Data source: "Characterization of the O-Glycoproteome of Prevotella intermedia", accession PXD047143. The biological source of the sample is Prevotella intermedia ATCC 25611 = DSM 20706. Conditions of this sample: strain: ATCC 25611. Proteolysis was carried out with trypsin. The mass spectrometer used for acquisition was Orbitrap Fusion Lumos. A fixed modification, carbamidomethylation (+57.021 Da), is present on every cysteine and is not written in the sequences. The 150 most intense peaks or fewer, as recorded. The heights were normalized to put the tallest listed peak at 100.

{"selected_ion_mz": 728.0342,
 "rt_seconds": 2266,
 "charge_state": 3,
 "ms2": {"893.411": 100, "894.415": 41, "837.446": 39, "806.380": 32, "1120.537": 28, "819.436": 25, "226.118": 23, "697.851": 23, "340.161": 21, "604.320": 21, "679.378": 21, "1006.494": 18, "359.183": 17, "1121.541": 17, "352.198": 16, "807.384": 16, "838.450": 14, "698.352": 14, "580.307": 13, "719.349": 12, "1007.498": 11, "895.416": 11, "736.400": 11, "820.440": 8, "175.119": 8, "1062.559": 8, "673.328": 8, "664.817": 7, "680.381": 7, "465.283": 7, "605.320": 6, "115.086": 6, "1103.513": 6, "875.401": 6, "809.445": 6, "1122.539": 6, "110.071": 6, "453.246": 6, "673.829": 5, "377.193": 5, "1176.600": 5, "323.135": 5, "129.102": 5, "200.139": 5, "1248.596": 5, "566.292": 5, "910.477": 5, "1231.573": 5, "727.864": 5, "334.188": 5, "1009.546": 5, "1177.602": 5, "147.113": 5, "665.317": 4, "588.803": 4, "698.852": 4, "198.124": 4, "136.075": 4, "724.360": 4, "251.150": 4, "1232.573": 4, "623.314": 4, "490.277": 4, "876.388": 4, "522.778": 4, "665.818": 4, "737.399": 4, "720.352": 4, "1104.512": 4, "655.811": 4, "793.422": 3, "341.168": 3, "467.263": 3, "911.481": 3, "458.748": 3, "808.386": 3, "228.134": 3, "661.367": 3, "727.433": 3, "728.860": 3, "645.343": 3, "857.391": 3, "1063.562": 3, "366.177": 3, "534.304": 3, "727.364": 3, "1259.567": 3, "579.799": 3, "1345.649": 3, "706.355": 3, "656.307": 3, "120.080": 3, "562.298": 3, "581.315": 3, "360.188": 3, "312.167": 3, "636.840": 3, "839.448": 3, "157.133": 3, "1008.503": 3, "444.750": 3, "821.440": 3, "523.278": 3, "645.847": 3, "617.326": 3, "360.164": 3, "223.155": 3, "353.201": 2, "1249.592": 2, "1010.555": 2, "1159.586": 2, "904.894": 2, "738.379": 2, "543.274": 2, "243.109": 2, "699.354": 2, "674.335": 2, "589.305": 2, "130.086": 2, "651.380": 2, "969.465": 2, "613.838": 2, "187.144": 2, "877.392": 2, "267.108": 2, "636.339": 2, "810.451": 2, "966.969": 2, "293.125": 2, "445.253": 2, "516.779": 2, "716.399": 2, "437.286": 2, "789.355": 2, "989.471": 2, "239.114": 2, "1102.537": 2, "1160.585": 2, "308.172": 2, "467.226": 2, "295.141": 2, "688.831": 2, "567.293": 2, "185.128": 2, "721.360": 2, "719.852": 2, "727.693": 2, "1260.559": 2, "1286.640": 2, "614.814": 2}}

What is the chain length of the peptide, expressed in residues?
Its length is 19 residues.

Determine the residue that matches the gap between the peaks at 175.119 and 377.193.
The gap comes to 202.074. The residue that fits is tryptophan (W) with oxidation, residue mass 202.074.

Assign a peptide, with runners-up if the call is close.
1) ITHIDVGTPQNLSSDNLW(+15.99)R: 90%

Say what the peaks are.
110.07	immonium H
175.12	y1
187.14	a2
198.12	internal-PQ-CO
200.14	internal-NL-CO
223.16	internal-HI-CO
226.12	internal-PQ
228.13	internal-NL
239.11	internal-TH
243.11	internal-QN
251.15	internal-HI
334.19	b3-H2O
340.16	internal-PQN
341.17	internal-PQN 13C
352.20	b3
353.20	b3 13C
359.18	y2-H2O
360.16	y2-NH3
360.19	y2-H2O 13C
366.18	internal-HID
377.19	y2
437.29	a4
453.25	internal-PQNL
458.75	b9-H2O++
465.28	b4
467.23	internal-THID
490.28	y3
522.78	b10-H2O++
523.28	b10-H2O++ 13C
562.30	b5-H2O
579.80	b11-H2O++
580.31	b5
581.32	b5 13C
588.80	b11++
589.31	b11++ 13C
604.32	y4
605.32	y4 13C
636.34	b12-H2O++
636.84	b12-H2O++ 13C
645.34	b12++
645.85	b12++ 13C
651.38	a6
661.37	b6-H2O
664.82	y11-NH3++
665.32	y11-NH3++ 13C
665.82	y11-NH3++ 13C2
673.33	y11++
673.83	y11++ 13C
674.34	y11++ 13C2
679.38	b6
680.38	b6 13C
719.35	y5
720.35	y5 13C
721.36	y5 13C2
736.40	b7
737.40	b7 13C
789.36	y6-NH3
806.38	y6
807.38	y6 13C
808.39	y6 13C2
819.44	b8-H2O
820.44	b8-H2O 13C
821.44	b8-H2O 13C2
837.45	b8
838.45	b8 13C
839.45	b8 13C2
875.40	y7-H2O
876.39	y7-NH3
877.39	y7-NH3 13C
893.41	y7
894.42	y7 13C
895.42	y7 13C2
989.47	y8-NH3
1006.49	y8
1007.50	y8 13C
1008.50	y8 13C2
1062.56	b10
1063.56	b10 13C
1102.54	y9-H2O
1103.51	y9-NH3
1104.51	y9-NH3 13C
1120.54	y9
1121.54	y9 13C
1122.54	y9 13C2
1176.60	b11
1177.60	b11 13C
1231.57	y10-NH3
1232.57	y10-NH3 13C
1248.60	y10
1249.59	y10 13C
1345.65	y11

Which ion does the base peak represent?
That peak, m/z 893.411, is y7: the last 7 residues (SSDNLWR), charge 1+.

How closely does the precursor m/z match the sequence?
The error is -0.3 ppm relative to the theoretical m/z of 728.0344.

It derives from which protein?
Sodium:proton antiporter (CTM59_12615, A0A2M8TI76), residues 400 to 418 (other genes whose proteins hold it: 12).

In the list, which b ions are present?
b3, b4, b5, b6, b7, b8, b10, b11 and b12.